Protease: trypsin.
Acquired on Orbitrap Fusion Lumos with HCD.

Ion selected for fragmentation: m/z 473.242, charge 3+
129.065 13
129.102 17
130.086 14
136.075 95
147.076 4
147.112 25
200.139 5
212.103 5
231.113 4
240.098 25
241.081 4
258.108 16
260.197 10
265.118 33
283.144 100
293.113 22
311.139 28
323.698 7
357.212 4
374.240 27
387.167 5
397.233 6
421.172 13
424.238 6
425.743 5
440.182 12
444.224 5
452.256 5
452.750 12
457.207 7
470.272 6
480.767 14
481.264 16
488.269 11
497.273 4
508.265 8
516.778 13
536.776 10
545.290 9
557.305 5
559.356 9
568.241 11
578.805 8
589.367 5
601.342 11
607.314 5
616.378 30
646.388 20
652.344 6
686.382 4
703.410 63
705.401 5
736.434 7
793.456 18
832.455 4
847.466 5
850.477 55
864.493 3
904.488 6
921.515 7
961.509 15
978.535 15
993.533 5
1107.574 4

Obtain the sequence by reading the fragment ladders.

The precursor ion at m/z 473.242 carries charge 3+, so its neutral mass is 1416.704 Da.

y series, read from the C-terminus, beginning at water plus a proton (19.018):
y1 147.112: +128.094 = K
y2 260.197: +113.085 = L/I
y3 374.240: +114.043 = N
y? 616.378: +242.138 = a gap that could be E + L/I, or K + N
y? 703.410: +87.032 = S
y? 850.477: +147.067 = F
y? 978.535: +128.058 = Q
y? 1107.574: +129.039 = E
Taking the last y ion from MH+ leaves 310.14 = a gap that could be F + Y

From the N-terminus, the b series, with one proton (1.007) as its origin:
b2 311.139: +310.132 = a gap that could be F + Y
b3 440.182: +129.043 = E
b4 568.241: +128.059 = Q

Putting the steps together: [310.132 Da]EQFS[242.138 Da]NLK. This is not a full sequence. L = Leu or Ile.

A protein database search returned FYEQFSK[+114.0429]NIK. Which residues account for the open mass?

FY weighs 310.132, for the gap of 310.132.
K[+114.0429] weighs 242.138, for the gap of 242.138.
Its calculated mass is 1416.704 Da, and the precursor gives 1416.704.

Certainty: confident, 99%
Peak assignments: y(1)-H2O 129.102, y(1)-NH3 130.086, immonium Y 136.075, y(1) 147.112, internal EQ-H2O 240.098, internal EQ 258.108, y(2) 260.197, internal YE-CO 265.118, a(2) 283.144, internal YE 293.113, b(2) 311.139, y(3)-NH3 357.212, y(3) 374.240, internal YEQ 421.172, y(6) 2+ 425.743, b(3) 440.182, internal K[+114.0429]NI 470.272, y(7)-H2O 2+ 480.767, y(7)-NH3 2+ 481.264, y(8)-H2O 2+ 545.290, internal SK[+114.0429]NI 557.305, b(4) 568.241, y(4) 616.378, y(5)-NH3 686.382, y(5) 703.410, y(6) 850.477, y(7)-NH3 961.509, y(7) 978.535, y(8) 1107.574